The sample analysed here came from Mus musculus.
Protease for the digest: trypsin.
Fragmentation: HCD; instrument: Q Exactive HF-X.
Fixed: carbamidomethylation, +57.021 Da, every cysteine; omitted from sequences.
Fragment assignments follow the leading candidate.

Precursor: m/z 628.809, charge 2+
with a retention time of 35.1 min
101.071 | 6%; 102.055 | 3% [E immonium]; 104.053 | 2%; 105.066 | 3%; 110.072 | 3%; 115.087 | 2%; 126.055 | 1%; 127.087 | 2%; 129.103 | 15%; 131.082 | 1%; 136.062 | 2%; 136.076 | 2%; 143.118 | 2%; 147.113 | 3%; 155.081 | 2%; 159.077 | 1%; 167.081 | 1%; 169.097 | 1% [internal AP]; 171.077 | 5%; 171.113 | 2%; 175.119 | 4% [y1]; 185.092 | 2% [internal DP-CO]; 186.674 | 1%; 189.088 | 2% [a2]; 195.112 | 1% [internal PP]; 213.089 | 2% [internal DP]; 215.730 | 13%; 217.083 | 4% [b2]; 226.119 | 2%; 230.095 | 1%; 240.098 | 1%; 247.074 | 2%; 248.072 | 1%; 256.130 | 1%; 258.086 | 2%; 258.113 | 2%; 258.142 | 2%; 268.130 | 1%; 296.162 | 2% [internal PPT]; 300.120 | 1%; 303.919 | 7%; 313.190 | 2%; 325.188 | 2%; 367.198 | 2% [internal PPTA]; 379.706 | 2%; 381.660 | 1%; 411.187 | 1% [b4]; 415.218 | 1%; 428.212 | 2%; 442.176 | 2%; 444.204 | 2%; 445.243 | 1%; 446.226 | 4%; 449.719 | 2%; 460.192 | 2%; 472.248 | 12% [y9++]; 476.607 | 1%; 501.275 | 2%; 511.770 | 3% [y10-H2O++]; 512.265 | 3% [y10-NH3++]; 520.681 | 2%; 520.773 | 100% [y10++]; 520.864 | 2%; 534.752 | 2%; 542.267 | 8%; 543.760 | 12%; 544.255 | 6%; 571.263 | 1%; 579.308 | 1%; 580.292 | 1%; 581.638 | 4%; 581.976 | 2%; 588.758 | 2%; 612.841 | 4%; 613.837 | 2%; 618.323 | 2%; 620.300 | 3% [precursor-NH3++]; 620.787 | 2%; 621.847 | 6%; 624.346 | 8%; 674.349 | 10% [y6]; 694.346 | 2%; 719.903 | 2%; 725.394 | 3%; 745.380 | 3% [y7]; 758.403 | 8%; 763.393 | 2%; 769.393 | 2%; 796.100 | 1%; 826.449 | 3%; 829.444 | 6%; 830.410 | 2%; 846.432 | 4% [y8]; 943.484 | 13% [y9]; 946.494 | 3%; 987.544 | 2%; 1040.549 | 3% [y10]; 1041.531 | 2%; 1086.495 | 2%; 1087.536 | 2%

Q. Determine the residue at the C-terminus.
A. Arginine (R)

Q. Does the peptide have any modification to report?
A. The answer is no.

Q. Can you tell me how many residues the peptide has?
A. The peptide is 12 residues long.

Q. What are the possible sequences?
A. {"TDPPTAPTTAER": "99%"}

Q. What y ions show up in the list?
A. y1, y6, y7, y8, y9 and y10.

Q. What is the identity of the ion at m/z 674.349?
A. The peak at m/z 674.349 is y6: the last 6 residues (PTTAER), charge 1+.